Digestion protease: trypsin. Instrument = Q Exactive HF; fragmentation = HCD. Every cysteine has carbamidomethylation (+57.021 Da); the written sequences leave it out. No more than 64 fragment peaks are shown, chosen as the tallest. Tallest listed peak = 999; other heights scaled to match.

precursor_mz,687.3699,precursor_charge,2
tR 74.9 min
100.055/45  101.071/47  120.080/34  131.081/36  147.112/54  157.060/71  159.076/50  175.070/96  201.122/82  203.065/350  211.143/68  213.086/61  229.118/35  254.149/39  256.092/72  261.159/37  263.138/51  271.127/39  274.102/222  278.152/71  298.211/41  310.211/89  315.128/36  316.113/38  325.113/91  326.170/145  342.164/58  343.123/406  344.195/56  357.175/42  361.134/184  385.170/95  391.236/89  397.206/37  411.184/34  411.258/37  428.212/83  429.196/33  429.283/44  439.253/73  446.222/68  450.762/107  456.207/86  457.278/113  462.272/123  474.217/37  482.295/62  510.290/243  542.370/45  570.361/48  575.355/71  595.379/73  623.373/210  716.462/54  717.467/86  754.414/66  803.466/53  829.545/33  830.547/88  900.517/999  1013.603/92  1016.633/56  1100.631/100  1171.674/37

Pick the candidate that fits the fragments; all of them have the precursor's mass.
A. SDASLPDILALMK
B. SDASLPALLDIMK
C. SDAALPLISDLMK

(A)
In terms of matched b and y ions, the counts are 15 for A, 13 for B and 7 for C.

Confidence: firm
Fragment annotation: y1 (147.112) | y2 (278.152) | y3 (391.236) | y4 (462.272) | y5 (575.355) | y7 (803.466) | y8 (900.517) | y8++ (450.762) | y9 (1013.603) | y10 (1100.631) | y11 (1171.674) | b2 (203.065) | b3 (274.102) | b4 (361.134) | b5 (474.217) | b3-H2O (256.092) | b4-H2O (343.123) | b5-H2O (456.207) | a2 (175.070) | a5 (446.222) | internal AS-CO (131.081) | internal AS (159.076) | internal SL (201.122) | internal LP (211.143) | internal PD (213.086) | internal DI (229.118) | internal ILA (298.211) | internal LPD (326.170) | internal LPDI (439.253) | internal PDILA (510.290) | internal PDILAL (623.373)